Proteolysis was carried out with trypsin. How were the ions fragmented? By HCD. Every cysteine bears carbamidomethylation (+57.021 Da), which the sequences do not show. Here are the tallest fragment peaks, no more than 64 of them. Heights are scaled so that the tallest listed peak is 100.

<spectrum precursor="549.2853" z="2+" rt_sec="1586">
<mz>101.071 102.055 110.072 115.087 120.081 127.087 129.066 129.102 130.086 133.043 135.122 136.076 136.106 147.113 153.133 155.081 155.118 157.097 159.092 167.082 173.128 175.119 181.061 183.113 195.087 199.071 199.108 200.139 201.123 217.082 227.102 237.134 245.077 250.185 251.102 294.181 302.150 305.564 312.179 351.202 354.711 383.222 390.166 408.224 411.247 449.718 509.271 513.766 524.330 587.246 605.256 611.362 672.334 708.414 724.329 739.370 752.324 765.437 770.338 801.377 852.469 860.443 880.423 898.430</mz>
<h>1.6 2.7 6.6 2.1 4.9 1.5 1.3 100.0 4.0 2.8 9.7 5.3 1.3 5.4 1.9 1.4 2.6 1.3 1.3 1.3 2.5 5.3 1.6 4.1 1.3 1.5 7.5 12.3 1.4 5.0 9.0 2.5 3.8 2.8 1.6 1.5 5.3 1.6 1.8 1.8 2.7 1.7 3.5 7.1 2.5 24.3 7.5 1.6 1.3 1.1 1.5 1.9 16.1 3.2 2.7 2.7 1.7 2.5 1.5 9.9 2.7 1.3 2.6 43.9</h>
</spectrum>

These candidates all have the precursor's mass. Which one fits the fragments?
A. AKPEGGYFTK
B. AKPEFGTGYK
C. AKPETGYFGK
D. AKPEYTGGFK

D = AKPEYTGGFK.

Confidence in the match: 0.99
Identified fragments: 147.113: y1, 294.181: y2, 351.202: y3, 408.224: y4, 509.271: y5, 672.334: y6, 801.377: y7, 898.430: y8, 449.718: y8^2, 513.766: y9^2, 200.139: b2, 129.102: y1-18, 130.086: y1-17, 880.423: y8-18, 183.113: b2-17, 199.108: internal PE-28, 227.102: internal PE, 390.166: internal PEY, 605.256: internal PEYTGG, 102.055: imm(E), 120.081: imm(F), 136.076: imm(Y)